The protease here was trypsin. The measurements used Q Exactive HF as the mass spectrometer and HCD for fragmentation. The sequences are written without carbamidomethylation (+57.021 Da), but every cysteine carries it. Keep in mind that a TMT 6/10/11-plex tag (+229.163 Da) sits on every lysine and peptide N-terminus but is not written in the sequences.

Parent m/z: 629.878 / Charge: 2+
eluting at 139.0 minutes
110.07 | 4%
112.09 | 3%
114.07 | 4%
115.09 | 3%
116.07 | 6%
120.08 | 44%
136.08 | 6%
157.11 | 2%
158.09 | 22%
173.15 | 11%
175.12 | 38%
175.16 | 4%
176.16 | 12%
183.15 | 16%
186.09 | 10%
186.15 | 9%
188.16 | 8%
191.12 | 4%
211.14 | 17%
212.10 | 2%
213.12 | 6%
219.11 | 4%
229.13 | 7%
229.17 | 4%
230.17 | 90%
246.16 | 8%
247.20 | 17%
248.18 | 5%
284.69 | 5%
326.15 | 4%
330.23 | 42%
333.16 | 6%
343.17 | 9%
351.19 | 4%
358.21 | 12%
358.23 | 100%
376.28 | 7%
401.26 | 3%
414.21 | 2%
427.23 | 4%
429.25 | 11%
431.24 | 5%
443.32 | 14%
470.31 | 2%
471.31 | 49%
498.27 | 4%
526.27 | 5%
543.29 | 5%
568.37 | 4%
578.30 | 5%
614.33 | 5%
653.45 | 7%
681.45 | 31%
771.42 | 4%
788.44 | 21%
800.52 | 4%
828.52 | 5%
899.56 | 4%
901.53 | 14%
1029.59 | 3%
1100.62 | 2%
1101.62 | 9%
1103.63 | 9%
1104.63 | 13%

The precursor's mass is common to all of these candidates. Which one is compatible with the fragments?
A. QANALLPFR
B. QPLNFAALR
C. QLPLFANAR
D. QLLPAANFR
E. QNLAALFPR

Choice C (QLPLFANAR).

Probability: 0.99
Marked peaks:
358.23,b1
230.17,intact tag
471.31,b2
120.08,imm(F)
330.23,a1
175.12,y1
681.45,b4
158.09,y1-NH3
788.44,y7
211.14,int(LP)
183.15,int(LP-CO)
443.32,a2
901.53,y8
358.21,int(PLF)
429.25,int(PLFA)
186.09,int(AN)
343.17,y3-NH3
246.16,y2
653.45,a4
229.13,y2-NH3
333.16,int(FAN)
614.33,int(PLFANA)
828.52,b5
543.29,int(PLFAN)
431.24,y4
578.30,y5
191.12,int(FA-CO)
771.42,y7-NH3
568.37,b3
219.11,int(FA)
800.52,a5
899.56,b6
112.09,imm(R-NH3)
414.21,y4-NH3
157.11,y1-H2O